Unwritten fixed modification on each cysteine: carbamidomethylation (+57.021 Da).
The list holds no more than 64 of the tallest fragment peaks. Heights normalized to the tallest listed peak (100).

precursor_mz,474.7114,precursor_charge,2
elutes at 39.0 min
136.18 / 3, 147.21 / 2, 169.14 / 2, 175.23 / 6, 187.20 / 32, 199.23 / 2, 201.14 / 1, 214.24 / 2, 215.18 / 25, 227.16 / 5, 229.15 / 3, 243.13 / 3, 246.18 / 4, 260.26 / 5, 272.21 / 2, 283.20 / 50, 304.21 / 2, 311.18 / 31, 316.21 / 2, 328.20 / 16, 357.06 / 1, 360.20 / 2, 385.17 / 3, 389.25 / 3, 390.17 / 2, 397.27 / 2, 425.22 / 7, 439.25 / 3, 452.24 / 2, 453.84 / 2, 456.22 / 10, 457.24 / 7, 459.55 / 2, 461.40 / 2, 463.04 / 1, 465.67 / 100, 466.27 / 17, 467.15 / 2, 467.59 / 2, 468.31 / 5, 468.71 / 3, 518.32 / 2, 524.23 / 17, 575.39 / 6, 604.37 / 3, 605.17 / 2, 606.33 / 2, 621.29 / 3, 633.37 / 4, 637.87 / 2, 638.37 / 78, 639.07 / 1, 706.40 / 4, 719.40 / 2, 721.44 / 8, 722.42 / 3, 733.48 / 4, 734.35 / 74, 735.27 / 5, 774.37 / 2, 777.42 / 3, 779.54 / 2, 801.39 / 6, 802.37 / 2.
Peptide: FYNGYER
Conf.: near certain
Mods: none
Chemical formula: C44H57N11O13
Neutral mass: 947.408 Da
Order taken from the database: G4-E6
Ion assignments:
136.18 / 3 (imm. Y), 147.21 / 2 (?), 169.14 / 2 (?), 175.23 / 6 (y1), 187.20 / 32 (?), 199.23 / 2 (?), 201.14 / 1 (?), 214.24 / 2 (?), 215.18 / 25 (?), 227.16 / 5 (?), 229.15 / 3 (?), 243.13 / 3 (?), 246.18 / 4 (?), 260.26 / 5 (?), 272.21 / 2 (?), 283.20 / 50 (a2), 304.21 / 2 (?), 311.18 / 31 (b2), 316.21 / 2 (?), 328.20 / 16 (?), 357.06 / 1 (?), 360.20 / 2 (?), 385.17 / 3 (?), 389.25 / 3 (?), 390.17 / 2 (?), 397.27 / 2 (?), 425.22 / 7 (b3), 439.25 / 3 (?), 452.24 / 2 (?), 453.84 / 2 (?), 456.22 / 10 (?), 457.24 / 7 (?), 459.55 / 2 (?), 461.40 / 2 (?), 463.04 / 1 (?), 465.67 / 100 (p-H2O^2), 466.27 / 17 (?), 467.15 / 2 (?), 467.59 / 2 (?), 468.31 / 5 (?), 468.71 / 3 (?), 518.32 / 2 (?), 524.23 / 17 (y4), 575.39 / 6 (?), 604.37 / 3 (?), 605.17 / 2 (?), 606.33 / 2 (?), 621.29 / 3 (y5-NH3), 633.37 / 4 (?), 637.87 / 2 (?), 638.37 / 78 (y5), 639.07 / 1 (?), 706.40 / 4 (?), 719.40 / 2 (?), 721.44 / 8 (?), 722.42 / 3 (?), 733.48 / 4 (?), 734.35 / 74 (?), 735.27 / 5 (?), 774.37 / 2 (?), 777.42 / 3 (?), 779.54 / 2 (?), 801.39 / 6 (y6), 802.37 / 2 (y6 13C).

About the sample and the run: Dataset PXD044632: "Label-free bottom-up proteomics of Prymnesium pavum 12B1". Derived from Prymnesium parvum. Experimental condition: strain: 12B1; material: lyophilized cell pellet; extract: tryptic peptides (urea/SDS lysate). Peptides were produced with trypsin as the protease. Mass spectrometer Orbitrap Fusion, fragmentation CID. Low-resolution MS/MS; allow 0.5 m/z on fragment masses.